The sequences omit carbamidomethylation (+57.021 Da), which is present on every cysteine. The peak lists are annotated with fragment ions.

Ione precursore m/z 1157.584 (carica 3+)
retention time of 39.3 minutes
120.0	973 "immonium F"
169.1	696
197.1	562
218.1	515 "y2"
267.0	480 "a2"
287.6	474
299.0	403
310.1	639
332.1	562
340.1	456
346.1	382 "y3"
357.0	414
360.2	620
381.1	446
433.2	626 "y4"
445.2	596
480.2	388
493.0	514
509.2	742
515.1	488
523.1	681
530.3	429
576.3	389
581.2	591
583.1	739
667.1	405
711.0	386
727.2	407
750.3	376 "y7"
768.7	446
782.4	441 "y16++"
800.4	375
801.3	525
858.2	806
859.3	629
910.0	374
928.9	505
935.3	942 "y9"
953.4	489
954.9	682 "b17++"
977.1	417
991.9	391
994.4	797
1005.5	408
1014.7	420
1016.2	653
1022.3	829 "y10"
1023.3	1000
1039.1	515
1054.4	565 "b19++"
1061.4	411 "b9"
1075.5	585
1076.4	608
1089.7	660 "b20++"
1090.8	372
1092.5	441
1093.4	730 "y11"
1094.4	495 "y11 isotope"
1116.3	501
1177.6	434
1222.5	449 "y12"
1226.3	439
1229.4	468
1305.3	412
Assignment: FFALKPLEDFFTAAPVLAQAAEASGQSTESQAK
Confidence in the match: good
Not ruled out: none in contention
Modifications: none; Formula: C158H240N38O50; Monoisotopic mass: 3469.7406 Da; Protein: ATP-dependent RNA helicase DDX54 (CG6994, Q8SY39); Residues: 470-502; Organism: Drosophila melanogaster

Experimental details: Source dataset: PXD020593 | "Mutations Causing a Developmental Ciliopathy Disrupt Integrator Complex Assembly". Species in the dataset: Drosophila melanogaster and Homo sapiens. Cleaved with trypsin. Run on Orbitrap Fusion. Fragment masses are of low resolution, good to about 0.5 m/z.